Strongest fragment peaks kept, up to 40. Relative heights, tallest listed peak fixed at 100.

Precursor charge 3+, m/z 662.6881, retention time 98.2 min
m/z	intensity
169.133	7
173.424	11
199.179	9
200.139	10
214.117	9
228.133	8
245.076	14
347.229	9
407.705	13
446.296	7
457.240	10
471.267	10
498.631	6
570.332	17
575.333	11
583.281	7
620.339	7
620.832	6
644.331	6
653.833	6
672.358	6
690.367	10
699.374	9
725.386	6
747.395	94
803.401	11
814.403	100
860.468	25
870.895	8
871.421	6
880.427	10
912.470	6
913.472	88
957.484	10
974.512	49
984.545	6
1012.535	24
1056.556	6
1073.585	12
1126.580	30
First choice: RVNTVEDVVNIGDEVTVK
Posterior probability: 0.99
Also possible: n/a
Modified residues: none; Formula: C84H144N24O31; Calculated monoisotopic mass: 1985.0429 Da; Mass error: -0.2 ppm; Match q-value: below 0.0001; Taxon: [Clostridium] asparagiforme; Observed mass: 1985.042 Da; Stretches of unproven order: R1-T4, T16-K18
Fragment matches:
200.139: internal-NI-CO
214.117: internal-VN
228.133: internal-NI
245.076: internal-ED
347.229: y3
407.705: b7++
446.296: y4
457.240: b8++
471.267: b4
570.332: b5
575.333: y5
620.339: b11++
644.331: y12++
672.358: y6-H2O
690.367: y6
699.374: b6
747.395: y7
814.403: b7
860.468: y8
913.472: b8
957.484: y9-NH3
974.512: y9
984.545: a9
1012.535: b9
1056.556: y10-NH3
1073.585: y10
1126.580: b10

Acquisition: Conditions of this sample: material: cell lysate; treatment: vehicle (DMSO); time: 4 h. The digestion used trypsin. Tandem mass spectra were obtained on Orbitrap Fusion.